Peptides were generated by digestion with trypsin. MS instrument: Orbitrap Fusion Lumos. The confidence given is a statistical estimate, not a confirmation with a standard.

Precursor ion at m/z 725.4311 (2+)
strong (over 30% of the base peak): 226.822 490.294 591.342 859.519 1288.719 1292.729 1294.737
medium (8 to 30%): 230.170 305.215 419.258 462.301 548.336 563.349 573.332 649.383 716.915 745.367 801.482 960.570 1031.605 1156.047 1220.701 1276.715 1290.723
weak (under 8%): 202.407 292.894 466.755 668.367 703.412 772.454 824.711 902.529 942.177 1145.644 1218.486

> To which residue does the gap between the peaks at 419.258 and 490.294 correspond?
Taking the difference yields 71.036, in agreement with alanine (A), residue mass 71.037.

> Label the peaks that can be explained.
ion	m/z
y2	548.336
y3	649.383
y5	859.519
y6	960.570
y7	1031.605
b1	419.258
b2	490.294
b3	591.342
b5	801.482
b6	902.529
b3-18	573.332
a2	462.301
a3	563.349
precursor-17^2	716.915
intact tag	305.215

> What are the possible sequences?
[+304.2071]-NATPITN[-17.0265]K[+304.2071], probability 90%

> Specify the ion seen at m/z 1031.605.
The ion observed at m/z 1031.605 is y7. It represents the last 7 residues (ATPITNK), charge 1+.

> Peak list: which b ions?
b1, b2, b3, b5 and b6.

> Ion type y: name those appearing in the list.
y2, y3, y5, y6 and y7.

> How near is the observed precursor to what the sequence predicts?
With a calculated m/z of 725.4315, the error comes to -0.5 ppm.